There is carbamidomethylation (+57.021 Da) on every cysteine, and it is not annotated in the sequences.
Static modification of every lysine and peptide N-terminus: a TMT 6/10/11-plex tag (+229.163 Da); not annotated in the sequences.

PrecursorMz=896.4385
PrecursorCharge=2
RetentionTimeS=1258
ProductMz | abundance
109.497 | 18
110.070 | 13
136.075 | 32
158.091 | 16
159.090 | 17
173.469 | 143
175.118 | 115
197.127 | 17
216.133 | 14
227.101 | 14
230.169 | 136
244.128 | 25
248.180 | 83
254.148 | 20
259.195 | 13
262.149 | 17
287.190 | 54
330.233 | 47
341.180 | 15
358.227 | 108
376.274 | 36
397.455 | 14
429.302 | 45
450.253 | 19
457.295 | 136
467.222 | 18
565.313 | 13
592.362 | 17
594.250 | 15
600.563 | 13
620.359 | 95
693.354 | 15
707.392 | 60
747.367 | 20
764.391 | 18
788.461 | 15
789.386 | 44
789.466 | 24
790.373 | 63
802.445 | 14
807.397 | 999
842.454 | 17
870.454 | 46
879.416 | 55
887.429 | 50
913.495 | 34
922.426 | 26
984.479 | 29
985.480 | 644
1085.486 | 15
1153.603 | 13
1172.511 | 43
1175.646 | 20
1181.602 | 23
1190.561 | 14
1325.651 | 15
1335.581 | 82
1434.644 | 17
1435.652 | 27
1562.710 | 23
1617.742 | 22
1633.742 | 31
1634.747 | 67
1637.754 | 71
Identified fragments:
- 136.075: imm Y
- 158.091: y1-NH3
- 175.118: y1
- 197.127: internal-PV
- 230.169: whole tag
- 244.128: internal-VGS
- 254.148: internal-PVG
- 259.195: a1
- 287.190: b1
- 330.233: a2
- 341.180: internal-PVGS
- 358.227: b2
- 429.302: a3
- 457.295: b3
- 467.222: y3
- 592.362: a4
- 594.250: y5-NH3
- 620.359: b4
- 707.392: b5
- 789.386: y7-H2O
- 790.373: y7-NH3
- 807.397: y7
- 842.454: a6
- 870.454: b6
- 887.429: precursor-H2O²⁺
- 922.426: y8
- 985.480: b7
- 1085.486: y9
- 1153.603: a9
- 1172.511: y10
- 1181.602: b9
- 1325.651: b11
- 1335.581: y11
- 1434.644: y12
- 1435.652: y12 13C
ID: GAVYSYDPVGSYER
Reliability: 0.99
Calculated mass: 1790.8678 Da
Intensity explained: 78%
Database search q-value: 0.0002
From protein: Putative proteasome protein (CTHT_0010260, G0S0J7)
Location: 160-173
Neutral mass: 1790.862 Da
Stretches of unproven order: P8-V9, G10-S11, Y12-E13

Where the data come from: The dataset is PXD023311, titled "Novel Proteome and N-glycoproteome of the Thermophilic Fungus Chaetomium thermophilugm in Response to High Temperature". Derived from Thermochaetoides thermophila. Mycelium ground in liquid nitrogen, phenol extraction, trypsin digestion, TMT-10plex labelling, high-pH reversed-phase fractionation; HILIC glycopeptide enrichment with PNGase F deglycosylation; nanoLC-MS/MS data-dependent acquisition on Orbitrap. The sample: strain: CGMCC 3.17990; material: mycelium; medium: CCM medium; time: 3 days growth; temperature: 30, 50 and 55 °C mixed in one TMT set; fraction: 9. The digest was prepared with trypsin. The fragmentation method was HCD, and the measurements were made on Q Exactive Plus.